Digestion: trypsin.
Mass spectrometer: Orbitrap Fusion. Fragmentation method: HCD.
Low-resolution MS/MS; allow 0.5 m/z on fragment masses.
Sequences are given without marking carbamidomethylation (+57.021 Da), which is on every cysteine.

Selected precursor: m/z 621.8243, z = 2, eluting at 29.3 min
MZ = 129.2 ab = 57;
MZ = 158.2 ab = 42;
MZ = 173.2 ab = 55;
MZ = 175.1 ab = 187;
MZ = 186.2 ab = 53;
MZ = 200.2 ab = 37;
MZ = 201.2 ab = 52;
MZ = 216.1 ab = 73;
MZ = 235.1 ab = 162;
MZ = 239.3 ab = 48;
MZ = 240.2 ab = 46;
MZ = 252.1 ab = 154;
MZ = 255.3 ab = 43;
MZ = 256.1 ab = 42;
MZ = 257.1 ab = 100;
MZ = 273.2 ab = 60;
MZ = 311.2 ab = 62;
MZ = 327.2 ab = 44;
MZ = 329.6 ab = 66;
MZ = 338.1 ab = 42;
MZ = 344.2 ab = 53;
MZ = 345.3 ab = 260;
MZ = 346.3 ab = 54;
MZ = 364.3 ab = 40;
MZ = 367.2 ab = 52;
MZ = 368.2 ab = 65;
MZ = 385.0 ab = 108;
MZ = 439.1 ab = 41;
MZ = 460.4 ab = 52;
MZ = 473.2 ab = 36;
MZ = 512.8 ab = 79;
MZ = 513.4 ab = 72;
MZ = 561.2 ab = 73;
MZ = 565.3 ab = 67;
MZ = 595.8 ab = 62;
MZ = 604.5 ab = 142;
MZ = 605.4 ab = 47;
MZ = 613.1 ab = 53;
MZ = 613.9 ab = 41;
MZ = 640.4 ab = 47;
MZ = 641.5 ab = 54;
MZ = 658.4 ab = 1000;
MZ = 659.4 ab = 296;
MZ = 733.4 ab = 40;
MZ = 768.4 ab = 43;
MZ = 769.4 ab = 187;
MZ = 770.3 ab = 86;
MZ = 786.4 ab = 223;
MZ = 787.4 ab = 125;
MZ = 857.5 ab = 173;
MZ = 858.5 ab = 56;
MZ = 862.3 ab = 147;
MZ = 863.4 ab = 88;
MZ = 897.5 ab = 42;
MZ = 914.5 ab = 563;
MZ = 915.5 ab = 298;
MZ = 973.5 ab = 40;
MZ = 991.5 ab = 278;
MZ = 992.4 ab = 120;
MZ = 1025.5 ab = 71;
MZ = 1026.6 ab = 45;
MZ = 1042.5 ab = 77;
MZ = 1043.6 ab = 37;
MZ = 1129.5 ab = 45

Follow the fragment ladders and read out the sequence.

The neutral mass is 1241.634 Da for the 2+ precursor at m/z 621.8243.

Take water plus a proton (19.018) as the start and read the y series from the C-terminus:
y1 175.1: +156.1 = R
y3 345.3: +170.2 = a gap, perhaps A + V, or G + L/I
y4 460.4: +115.1 = D
y5 561.2: +100.8 = T
y6 658.4: +97.2 = P
y7 786.4: +128.0 = K/Q
y8 857.5: +71.1 = A
y9 914.5: +57.0 = G
y10 1042.5: +128.0 = K/Q
y11 1129.5: +87.0 = S
The last y ion falls 113.1 short of MH+, which corresponds to L/I

So far the sequence reads LS(K/Q)GA(K/Q)PTD<170.2>R, with masses in place of the unread parts. L is written for L/I.

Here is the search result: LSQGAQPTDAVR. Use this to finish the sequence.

AV accounts for the 170.2 gap (calc. 170.106).
Its calculated mass is 1241.636 Da, and the precursor gives 1241.634.

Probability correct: 0.99
Interpreted peaks: y1-NH3 158.2, a2 173.2, y1 175.1, b2 201.2, y2-NH3 257.1, b3-H2O 311.2, y3-H2O 327.2, y3 345.3, b4-H2O 368.2, y4 460.4, y5 561.2, y11++ 565.3, y6-H2O 640.4, y6 658.4, y6 isotope 659.4, y7-H2O 768.4, y7-NH3 769.4, y7-NH3 isotope 770.3, y7 786.4, y7 isotope 787.4, y8 857.5, y8 isotope 858.5, y9-NH3 897.5, y9 914.5, y9 isotope 915.5, y10-NH3 1025.5, y10-NH3 isotope 1026.6, y10 1042.5, y10 isotope 1043.6, y11 1129.5